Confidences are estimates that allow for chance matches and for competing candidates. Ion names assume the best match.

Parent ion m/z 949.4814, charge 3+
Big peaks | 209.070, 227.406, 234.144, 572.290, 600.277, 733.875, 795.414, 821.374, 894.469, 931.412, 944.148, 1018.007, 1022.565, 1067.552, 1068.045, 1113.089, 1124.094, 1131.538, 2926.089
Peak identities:
- y2, 234.144
- b5, 600.277
- y7, 894.469
- y18++, 1018.007
- y8, 1022.565
- y19++, 1067.552
- y19++ isotope, 1068.045
- y20++, 1124.094
Top hit: EGLYHIVNVEANDDAALKEFDRLSK
Confidence: 0.90
Formula: C125H196N34O42 | Precursor mass error: -0.8 ppm | Matched intensity: 45% | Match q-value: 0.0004 | Source protein: Small ribosomal subunit protein bS6 (rpsF, Q04JK8) | Observed mass: 2845.422 Da | Order taken from the database: E1-H5, N8-L17, E19-L23, S24-K25

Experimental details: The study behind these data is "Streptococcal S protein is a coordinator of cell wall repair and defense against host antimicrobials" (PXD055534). The specimen is from Streptococcus pneumoniae D39. Recorded for this sample: strain: D39; material: cell lysate; medium: C+Y medium; time: exponential phase (OD600 0.2); extract: GFP-Trap pull-down. Digested with trypsin. Data acquired on Orbitrap Exploris 480.